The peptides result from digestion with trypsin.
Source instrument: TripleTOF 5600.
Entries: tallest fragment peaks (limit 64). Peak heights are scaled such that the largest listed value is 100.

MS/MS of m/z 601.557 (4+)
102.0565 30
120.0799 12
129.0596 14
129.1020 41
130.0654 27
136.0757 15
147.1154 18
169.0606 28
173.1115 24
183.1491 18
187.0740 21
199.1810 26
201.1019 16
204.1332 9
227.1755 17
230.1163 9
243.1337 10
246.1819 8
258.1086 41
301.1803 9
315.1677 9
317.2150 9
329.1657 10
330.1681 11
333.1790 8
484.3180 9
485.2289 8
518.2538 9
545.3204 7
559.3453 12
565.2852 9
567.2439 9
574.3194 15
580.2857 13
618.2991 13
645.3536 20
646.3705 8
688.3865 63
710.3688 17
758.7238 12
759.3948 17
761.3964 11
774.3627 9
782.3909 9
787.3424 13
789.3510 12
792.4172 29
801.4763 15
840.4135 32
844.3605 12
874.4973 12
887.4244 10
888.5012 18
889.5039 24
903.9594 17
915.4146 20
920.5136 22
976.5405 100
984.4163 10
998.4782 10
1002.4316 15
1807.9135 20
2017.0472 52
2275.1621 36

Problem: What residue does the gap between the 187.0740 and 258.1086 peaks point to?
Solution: The spacing of 71.0346 matches alanine (A), whose residue mass is 71.0371.

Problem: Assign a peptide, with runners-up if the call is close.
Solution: (+42.01)-SGAEPIKDVNDSEVKFAAGEAVK, 0.99

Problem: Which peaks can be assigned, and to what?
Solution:
m/z 102.0565: a1+
m/z 120.0799: imm. F
m/z 129.1020: y1-H2O+
m/z 147.1154: y1+
m/z 169.0606: b2-H2O+
m/z 187.0740: b2+
m/z 230.1163: a3+
m/z 246.1819: y2+
m/z 258.1086: b3+
m/z 317.2150: y3+
m/z 518.2538: b10-H2O++
m/z 574.3194: y6+
m/z 645.3536: y7+
m/z 758.7238: y22+++
m/z 782.3909: y15++
m/z 792.4172: y8+
m/z 840.4135: b8+
m/z 903.9594: y17++
m/z 920.5136: y9+
m/z 2017.0472: y19+

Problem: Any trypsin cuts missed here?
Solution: 2, on the C-terminal side of K7 and K15.

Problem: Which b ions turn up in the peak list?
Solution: b2, b3 and b8.

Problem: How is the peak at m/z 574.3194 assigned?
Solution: For m/z 574.3194, the assignment is y6+: the last 6 residues (AGEAVK), charge 1+.